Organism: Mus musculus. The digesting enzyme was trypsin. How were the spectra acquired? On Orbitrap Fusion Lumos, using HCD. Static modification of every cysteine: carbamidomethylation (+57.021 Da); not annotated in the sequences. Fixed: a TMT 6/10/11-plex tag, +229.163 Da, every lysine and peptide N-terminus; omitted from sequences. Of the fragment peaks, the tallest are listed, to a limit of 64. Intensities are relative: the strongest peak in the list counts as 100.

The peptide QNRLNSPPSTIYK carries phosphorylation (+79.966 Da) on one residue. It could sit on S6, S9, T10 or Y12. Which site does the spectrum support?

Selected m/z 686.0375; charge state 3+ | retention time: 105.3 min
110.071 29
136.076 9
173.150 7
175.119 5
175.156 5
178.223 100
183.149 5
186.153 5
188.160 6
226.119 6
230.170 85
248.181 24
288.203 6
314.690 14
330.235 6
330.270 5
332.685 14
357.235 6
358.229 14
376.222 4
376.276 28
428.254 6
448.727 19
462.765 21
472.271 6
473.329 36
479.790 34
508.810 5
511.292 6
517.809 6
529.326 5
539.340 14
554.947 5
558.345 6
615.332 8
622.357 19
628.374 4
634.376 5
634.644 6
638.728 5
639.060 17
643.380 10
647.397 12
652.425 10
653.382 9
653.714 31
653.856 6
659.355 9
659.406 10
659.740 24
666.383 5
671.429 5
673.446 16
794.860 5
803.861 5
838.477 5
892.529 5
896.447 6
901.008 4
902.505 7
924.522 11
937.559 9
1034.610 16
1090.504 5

Fits S6, not S9: y7++ at 517.809, y6 at 937.559 and y7 at 1034.610. The ions y7++ at 517.809, y6 at 937.559 and y7 at 1034.610 fit S6 and not T10. Placement on S6 fits y2 at 539.340, y3 at 652.425 and y7 at 1034.610; placement on Y12 does not. The modified site is S6, giving QNRLNS[Phospho]PPSTIYK.

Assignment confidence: 99%
Peak assignments:
376.276: y1 +K
539.340: y2 +Y
652.425: y3 +I
937.559: y6 +PST
1034.610: y7 +P
517.809: y7++
358.229: b1 +Q
472.271: b2 +N
628.374: b3 +R
314.690: b3++
428.254: b5++ +LN
838.477: b5-NH3
924.522: b6-H3PO4
462.765: b6-H3PO4++
511.292: b7-H3PO4++
653.856: b10-H3PO4++
330.235: a1
653.382: precursor-H3PO4+++
136.076: immonium Y
230.170: tag ion